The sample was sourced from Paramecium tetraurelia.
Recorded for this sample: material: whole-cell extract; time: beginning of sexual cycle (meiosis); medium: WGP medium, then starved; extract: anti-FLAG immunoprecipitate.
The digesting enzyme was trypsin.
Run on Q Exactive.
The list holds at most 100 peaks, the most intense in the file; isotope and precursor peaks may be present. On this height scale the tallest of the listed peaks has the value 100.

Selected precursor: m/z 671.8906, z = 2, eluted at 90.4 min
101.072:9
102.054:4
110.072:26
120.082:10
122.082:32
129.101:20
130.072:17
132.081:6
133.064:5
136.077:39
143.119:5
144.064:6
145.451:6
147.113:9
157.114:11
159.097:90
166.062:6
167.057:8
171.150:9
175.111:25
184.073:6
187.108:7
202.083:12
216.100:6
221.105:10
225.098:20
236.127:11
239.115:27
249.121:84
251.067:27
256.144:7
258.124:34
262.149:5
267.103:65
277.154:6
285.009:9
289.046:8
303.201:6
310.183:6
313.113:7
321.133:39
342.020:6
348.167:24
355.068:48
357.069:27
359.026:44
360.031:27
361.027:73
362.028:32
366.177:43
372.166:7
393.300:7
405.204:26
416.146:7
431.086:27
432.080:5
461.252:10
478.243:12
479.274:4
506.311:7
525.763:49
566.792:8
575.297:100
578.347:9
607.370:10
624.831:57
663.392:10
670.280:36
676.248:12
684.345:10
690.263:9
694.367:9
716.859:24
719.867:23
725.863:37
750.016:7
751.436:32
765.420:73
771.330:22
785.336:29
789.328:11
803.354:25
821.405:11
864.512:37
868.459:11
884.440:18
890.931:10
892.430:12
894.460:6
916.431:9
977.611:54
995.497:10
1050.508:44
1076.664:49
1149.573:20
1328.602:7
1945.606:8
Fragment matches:
267.103 b2
977.611 y9
1076.664 y10
366.177 b3
136.077 Y immonium
864.512 y8
751.436 y7
239.115 a2
110.072 H immonium
348.167 b3-H2O
129.101 y1-H2O
461.252 b4-H2O
663.392 b6
607.370 y11++
147.113 y1
303.201 y3
102.054 a1
Candidate: EHVLLAYTLGVK
Conf.: confident
Other possibilities: none
Molecular formula: C63H103N15O17
Monoisotopic mass: 1341.7656 Da
Bonds covered: 8 of 11
Order not fixed by the main ion series: Y7-L9, G10-V11